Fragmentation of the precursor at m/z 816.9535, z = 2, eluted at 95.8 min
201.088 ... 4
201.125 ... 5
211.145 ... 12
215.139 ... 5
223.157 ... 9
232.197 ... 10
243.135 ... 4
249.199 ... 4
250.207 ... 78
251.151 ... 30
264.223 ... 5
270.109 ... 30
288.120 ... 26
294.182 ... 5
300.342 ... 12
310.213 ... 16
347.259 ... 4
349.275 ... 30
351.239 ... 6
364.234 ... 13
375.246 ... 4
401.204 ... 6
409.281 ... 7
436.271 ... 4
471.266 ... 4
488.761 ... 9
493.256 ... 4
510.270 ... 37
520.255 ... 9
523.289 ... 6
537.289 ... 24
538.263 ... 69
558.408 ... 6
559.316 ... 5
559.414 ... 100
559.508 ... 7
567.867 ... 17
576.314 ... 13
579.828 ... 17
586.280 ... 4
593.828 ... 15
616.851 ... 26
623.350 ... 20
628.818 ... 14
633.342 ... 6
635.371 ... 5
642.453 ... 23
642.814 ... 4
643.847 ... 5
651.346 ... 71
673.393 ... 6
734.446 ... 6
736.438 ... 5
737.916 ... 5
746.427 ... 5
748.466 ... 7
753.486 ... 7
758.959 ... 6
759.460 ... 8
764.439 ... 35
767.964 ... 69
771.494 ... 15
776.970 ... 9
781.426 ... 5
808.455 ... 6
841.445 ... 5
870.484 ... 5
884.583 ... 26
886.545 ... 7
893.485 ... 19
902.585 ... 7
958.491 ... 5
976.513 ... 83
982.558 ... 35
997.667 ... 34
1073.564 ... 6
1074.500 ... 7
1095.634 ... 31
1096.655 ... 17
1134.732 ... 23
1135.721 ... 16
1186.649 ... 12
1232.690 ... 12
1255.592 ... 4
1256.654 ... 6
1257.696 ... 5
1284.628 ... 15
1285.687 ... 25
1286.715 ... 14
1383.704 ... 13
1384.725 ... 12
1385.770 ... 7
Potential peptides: {"ASELHLLET(+79.97)PLVVK(+4.03)": "high, 99%"}
Calculated mass: 1631.8837 Da; Explained intensity: 78%; Observed mass: 1631.892 Da; Order not fixed by the main ion series: V13-K14
Peaks accounted for: {"y2 +VK(+4.03)": 250.207, "y3 +V": 349.275, "y5 +PL": 559.414, "y8 +LET(+79.97)": 982.558, "y9 +L": 1095.634, "y10 +H": 1232.690, "y10^2": 616.851, "y11^2 +L": 673.393, "y12^2 +E": 737.916, "y13^2 +S": 781.426, "b3 +ASE": 288.120, "b4 +L": 401.204, "b5 +H": 538.263, "b6 +L": 651.346, "b7 +L": 764.439, "b8 +E": 893.485, "b9 +T(+79.97)": 1074.500, "b10^2 +P": 586.280, "b11 +L": 1284.628, "b11^2": 642.814, "b12 +V": 1383.704, "y2-H2O": 232.197, "y6-H3PO4": 642.453, "y7-H3PO4": 771.494, "y8-H3PO4": 884.583, "y9-H3PO4": 997.667, "y10-H3PO4": 1134.732, "y10-H3PO4^2": 567.867, "b3-H2O": 270.109, "b5-H2O": 520.255, "b6-H2O": 633.342, "b7-H2O": 746.427, "b9-H3PO4": 976.513, "b9-H3PO4^2": 488.761, "b10-H3PO4": 1073.564, "b10-H3PO4^2": 537.289, "b11-H3PO4": 1186.649, "b11-H3PO4^2": 593.828, "a5": 510.270, "a6": 623.350, "a7": 736.438, "prec-H3PO4^2": 767.964, "int(PL)": 211.145, "int(EL-CO)": 215.139, "int(LH-CO)": 223.157, "int(EL)": 243.135, "int(LH)": 251.151, "int(PLV)": 310.213, "int(LHL)": 364.234, "int(PLVV)": 409.281}

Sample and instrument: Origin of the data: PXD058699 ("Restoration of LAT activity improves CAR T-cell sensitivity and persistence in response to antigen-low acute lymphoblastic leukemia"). The sample comes from Homo sapiens. Recorded for this sample: strain: Jurkat (CD22BBz CAR clone) co-incubated with NALM6; material: cells; time: 15 min co-incubation; extract: phosphopeptides (TiO2 and Fe-NTA enrichment); fraction: high pH fraction 11. Cleaved with trypsin. Setup: Q Exactive HF-X, HCD.